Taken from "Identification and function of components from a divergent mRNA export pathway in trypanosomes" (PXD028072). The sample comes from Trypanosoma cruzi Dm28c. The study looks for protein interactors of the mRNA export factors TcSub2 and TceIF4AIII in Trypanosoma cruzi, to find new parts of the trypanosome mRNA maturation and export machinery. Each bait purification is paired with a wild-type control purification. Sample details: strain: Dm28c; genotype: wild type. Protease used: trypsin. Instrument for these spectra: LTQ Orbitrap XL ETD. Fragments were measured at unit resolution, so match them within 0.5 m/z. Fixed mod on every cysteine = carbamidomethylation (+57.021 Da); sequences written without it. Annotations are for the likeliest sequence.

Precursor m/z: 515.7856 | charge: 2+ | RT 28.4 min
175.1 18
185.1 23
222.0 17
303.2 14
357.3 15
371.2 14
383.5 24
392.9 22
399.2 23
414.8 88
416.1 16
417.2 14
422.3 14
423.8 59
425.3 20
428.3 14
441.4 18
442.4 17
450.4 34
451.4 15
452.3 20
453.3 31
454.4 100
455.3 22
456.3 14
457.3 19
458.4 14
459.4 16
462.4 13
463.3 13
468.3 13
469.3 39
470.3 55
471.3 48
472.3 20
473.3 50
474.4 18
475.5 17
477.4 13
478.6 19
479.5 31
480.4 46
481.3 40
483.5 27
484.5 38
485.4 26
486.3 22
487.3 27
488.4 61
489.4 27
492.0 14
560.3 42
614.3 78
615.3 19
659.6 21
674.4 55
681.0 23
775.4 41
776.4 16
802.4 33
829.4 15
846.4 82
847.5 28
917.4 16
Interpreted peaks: {"175.1": "y1 +R", "303.2": "y2 +Q", "473.3": "y4 +GL", "560.3": "y5 +S", "674.4": "y6 +N", "775.4": "y7 +T", "846.4": "y8 +A", "423.8": "y8^2", "917.4": "y9 +A", "459.4": "y9^2", "185.1": "b2 +IA", "357.3": "b4 +AT", "399.2": "y3-NH3", "474.4": "y4 M+1", "776.4": "y7 M+1", "847.5": "y8 M+1"}
Leading candidate: IAATNSGLQR
Match confidence: firm
PTMs: none
Chemical formula: C42H75N15O15
Calculated mass: 1029.5567 Da
Mass error: -0.1 ppm
Intensity explained: 28%
Cleavages seen: 8 of 9
Precursor neutral mass: 1029.557 Da
Order taken from the database: G7-L8